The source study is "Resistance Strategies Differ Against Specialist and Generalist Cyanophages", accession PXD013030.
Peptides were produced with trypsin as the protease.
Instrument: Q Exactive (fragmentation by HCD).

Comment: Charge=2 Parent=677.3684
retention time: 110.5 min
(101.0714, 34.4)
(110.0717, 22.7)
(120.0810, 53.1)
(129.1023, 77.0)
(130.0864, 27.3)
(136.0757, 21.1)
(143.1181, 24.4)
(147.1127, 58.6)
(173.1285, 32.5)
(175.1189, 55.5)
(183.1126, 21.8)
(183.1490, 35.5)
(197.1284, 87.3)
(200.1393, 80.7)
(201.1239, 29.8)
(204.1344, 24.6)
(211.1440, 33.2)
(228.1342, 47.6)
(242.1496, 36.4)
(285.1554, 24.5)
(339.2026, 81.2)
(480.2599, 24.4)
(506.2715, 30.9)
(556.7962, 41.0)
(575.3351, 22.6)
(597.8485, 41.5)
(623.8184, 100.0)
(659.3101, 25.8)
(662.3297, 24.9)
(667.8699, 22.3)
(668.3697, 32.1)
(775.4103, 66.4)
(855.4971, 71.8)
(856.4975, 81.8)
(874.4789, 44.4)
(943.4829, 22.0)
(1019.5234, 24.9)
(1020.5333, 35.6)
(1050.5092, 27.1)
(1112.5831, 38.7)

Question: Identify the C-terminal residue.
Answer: Arginine, R.

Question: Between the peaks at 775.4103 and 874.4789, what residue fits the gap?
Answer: Measured gap 99.0686 versus residue mass 99.0684: a match to valine (V).

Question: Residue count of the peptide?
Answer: The peptide has 11 residues.

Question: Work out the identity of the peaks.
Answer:
mz,ion
175.1189,y1 +R
662.3297,y5
775.4103,y6 +I
874.4789,y7 +V
506.2715,y8²⁺ +H
1112.5831,y9 +T
556.7962,y9²⁺
242.1496,b2 +IQ
480.2599,b4 +TH
668.3697,parent-H2O²⁺
101.0714,imm. Q
110.0717,imm. H

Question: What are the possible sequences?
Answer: IQTHVIETAWR (99%)

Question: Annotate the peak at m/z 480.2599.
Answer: mz=480.2599; ion=b4; description=the first 4 residues (IQTH), charge 1+

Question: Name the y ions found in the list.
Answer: y1, y5, y6, y7, y8 and y9.

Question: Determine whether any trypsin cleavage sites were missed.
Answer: No missed sites.

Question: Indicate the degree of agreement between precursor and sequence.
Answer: Computed m/z 677.3673, giving +1.6 ppm error.